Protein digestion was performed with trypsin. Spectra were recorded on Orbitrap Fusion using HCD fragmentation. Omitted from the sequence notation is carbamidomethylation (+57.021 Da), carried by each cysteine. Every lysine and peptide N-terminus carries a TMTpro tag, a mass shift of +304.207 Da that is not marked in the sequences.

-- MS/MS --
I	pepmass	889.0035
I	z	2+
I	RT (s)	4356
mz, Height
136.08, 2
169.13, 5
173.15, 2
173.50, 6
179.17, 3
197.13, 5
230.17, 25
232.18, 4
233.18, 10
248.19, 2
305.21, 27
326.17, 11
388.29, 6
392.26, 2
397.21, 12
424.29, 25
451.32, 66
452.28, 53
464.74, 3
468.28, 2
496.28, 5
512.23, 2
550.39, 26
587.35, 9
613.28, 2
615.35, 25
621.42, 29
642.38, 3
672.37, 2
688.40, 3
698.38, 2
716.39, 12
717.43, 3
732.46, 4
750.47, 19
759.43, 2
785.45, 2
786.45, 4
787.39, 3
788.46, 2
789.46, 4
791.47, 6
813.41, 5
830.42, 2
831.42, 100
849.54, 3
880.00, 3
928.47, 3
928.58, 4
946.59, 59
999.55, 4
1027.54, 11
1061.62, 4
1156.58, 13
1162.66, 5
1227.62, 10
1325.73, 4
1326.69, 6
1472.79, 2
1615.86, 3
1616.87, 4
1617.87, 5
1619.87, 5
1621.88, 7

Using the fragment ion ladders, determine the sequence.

The precursor m/z of 889.0035 at charge 2+ translates to a neutral mass of 1775.992 Da.

Series: y; read from: C-terminus; start: water plus a proton (19.018):
y1 451.32: +432.30 = K(+304.21)
y2 550.39: +99.07 = V
y3 621.42: +71.03 = A
y4 750.47: +129.05 = E
y5 849.54: +99.07 = V
y6 946.59: +97.05 = P
y7 1061.62: +115.03 = D
y8 1162.66: +101.04 = T
y9 1325.73: +163.07 = Y
Subtracting the last y ion from MH+: 451.27 = F with the terminal +304.21

b ladder from the N-terminus, baseline proton = 1.007:
b1 452.28: +451.27 = F with the terminal +304.21
b2 615.35: +163.07 = Y
b3 716.39: +101.04 = T
b4 831.42: +115.03 = D
b5 928.47: +97.05 = P
b6 1027.54: +99.07 = V
b7 1156.58: +129.04 = E
b8 1227.62: +71.04 = A
b9 1326.69: +99.07 = V
Step from the final b ion to the whole peptide (MH+ - H2O): 432.30 = K(+304.21)

Peptide: FYTDPVEAVK | calculated mass: 1775.995 Da.

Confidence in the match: almost certain, 99%
Peak labels:
immonium Y	136.08
int PV-CO	169.13
int PV	197.13
tag ion	305.21
int PVE	326.17
int PVEA	397.21
a1	424.29
y1	451.32
b1	452.28
int PVEAV	496.28
y2	550.39
a2	587.35
b2	615.35
y3	621.42
a3	688.40
b3-H2O	698.38
b3	716.39
y4-H2O	732.46
y4	750.47
b4-H2O	813.41
b4	831.42
y5	849.54
p-H2O^2	880.00
b5	928.47
y6-H2O	928.58
y6	946.59
a6	999.55
b6	1027.54
y7	1061.62
b7	1156.58
y8	1162.66
b8	1227.62
y9	1325.73
b9	1326.69